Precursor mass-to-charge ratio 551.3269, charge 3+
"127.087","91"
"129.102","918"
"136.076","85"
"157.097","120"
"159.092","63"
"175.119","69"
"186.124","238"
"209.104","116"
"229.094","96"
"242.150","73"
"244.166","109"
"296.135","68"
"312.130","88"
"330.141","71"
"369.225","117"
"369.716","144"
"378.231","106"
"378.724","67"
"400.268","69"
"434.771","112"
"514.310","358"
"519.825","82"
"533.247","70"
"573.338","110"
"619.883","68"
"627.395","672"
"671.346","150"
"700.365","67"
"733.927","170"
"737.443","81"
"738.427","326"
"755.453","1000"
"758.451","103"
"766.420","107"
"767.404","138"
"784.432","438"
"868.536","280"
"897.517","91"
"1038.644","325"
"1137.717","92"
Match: GKNNTVGLIQLNRPK, confident
Theoretical neutral mass: 1650.9529 Da | Mass error: +3.6 ppm | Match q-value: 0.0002 | Taxon: Homo sapiens | Precursor neutral mass: 1650.959 Da
Matched peaks:
* 755.453 = y6
* 129.102 = y1-H2O
* 627.395 = y5
* 784.432 = b8
* 514.310 = y4
* 738.427 = y6-NH3
* 1038.644 = y9
* 868.536 = y7
* 186.124 = b2
* 733.927 = y13 2+
* 671.346 = b7
* 369.716 = y6-NH3 2+
* 767.404 = b8-NH3
* 157.097 = internal VG
* 434.771 = y7 2+
* 244.166 = y2
* 766.420 = b8-H2O
* 378.231 = y6 2+
* 229.094 = internal NN
* 1137.717 = y10
* 897.517 = b9
* 312.130 = internal NNT-H2O
* 519.825 = y9 2+
* 242.150 = internal IQ
* 330.141 = internal NNT
* 400.268 = y3
* 619.883 = y11 2+

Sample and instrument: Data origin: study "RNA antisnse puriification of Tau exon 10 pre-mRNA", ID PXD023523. The sample originates from Homo sapiens. The enzyme used for digestion was trypsin. Note that the data were acquired on Q Exactive HF with HCD fragmentation.